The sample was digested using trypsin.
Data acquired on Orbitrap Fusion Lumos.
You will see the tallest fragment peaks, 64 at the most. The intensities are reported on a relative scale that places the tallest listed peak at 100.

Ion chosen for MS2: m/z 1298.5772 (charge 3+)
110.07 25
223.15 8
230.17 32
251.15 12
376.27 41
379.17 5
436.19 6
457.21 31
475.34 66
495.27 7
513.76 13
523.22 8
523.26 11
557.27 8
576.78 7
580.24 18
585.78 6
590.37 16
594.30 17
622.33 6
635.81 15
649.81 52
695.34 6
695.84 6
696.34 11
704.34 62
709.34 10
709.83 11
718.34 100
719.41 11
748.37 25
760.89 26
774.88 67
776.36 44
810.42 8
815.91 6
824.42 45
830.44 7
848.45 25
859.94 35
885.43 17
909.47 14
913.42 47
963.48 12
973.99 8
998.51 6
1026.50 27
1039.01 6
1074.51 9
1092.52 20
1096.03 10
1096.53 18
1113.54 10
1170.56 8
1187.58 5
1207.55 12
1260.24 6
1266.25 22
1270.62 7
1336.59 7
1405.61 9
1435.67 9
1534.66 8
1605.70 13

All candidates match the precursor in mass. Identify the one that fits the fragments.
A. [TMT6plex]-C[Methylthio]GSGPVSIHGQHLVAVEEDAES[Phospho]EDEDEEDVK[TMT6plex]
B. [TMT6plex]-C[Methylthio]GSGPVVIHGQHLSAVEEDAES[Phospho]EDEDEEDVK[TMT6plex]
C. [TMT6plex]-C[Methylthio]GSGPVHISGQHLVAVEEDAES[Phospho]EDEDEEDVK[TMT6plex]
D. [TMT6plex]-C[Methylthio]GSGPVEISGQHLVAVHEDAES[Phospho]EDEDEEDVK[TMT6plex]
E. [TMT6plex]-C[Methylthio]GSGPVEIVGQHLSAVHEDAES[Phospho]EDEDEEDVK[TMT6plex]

Choose C, [TMT6plex]-C[Methylthio]GSGPVHISGQHLVAVEEDAES[Phospho]EDEDEEDVK[TMT6plex]. In terms of matched b and y ions, the counts are 27 for A, 19 for B, 31 for C, 16 for D and 16 for E.

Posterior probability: 99%
Matched peaks: 110.07 [immonium H], 223.15 [int(HI-CO)], 230.17 [cleaved tag], 251.15 [int(HI)], 376.27 [y1], 379.17 [b1], 436.19 [b2], 457.21 [b7^2+], 475.34 [y2], 513.76 [b8^2+], 523.22 [b3], 557.27 [b9^2+], 576.78 [b10-H2O^2+], 580.24 [b4], 585.78 [b10^2+], 590.37 [y3], 649.81 [b11^2+], 709.34 [b12-H2O^2+], 709.83 [b12-NH3^2+], 718.34 [b12^2+], 719.41 [y4], 748.37 [a6], 774.88 [b13^2+], 776.36 [b6], 815.91 [b14-NH3^2+], 824.42 [b14^2+], 830.44 [y5-H2O], 848.45 [y5], 859.94 [b15^2+], 885.43 [a7], 909.47 [b16^2+], 913.42 [b7], 963.48 [y6], 973.99 [b17^2+], 998.51 [a8], 1026.50 [b8], 1074.51 [y7-H2O], 1092.52 [y7], 1096.03 [b19^2+], 1096.53 [b19^2+ M+1], 1113.54 [b9], 1170.56 [b10], 1207.55 [y8], 1336.59 [y9], 1405.61 [y10-H3PO4], 1435.67 [b12], 1534.66 [y11-H3PO4], 1605.70 [y12-H3PO4]